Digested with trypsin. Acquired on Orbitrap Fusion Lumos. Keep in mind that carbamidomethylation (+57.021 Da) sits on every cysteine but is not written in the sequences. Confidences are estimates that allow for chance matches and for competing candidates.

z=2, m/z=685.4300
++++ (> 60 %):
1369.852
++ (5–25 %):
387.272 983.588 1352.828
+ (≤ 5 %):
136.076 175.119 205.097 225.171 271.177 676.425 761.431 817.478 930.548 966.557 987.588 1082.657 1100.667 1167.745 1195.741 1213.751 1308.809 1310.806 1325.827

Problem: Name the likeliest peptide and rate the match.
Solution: RLIGITTLDVIR [near certain, 99%]

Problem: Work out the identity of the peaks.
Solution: 175.12 -> y1 | 387.27 -> y3 | 817.48 -> y7 | 987.59 -> y9 | 1100.67 -> y10 | 1213.75 -> y11 | 983.59 -> b9 | 1082.66 -> b10 | 1195.74 -> b11 | 271.18 -> y2-NH3 | 966.56 -> b9-NH3 | 1167.75 -> a11 | 676.43 -> precursor-H2O 2+ | 1369.85 -> precursor

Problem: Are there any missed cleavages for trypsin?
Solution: 1 (after R1).

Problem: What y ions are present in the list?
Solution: y1, y3, y7, y9, y10 and y11.

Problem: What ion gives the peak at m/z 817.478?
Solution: The ion observed at m/z 817.478 is y7. It represents the last 7 residues (TTLDVIR), charge 1+.

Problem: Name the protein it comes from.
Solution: Malate dehydrogenase (g.33269, A0A1B6GIT9, Cuerna arida), residues 178 to 189 (shared; other genes: 1).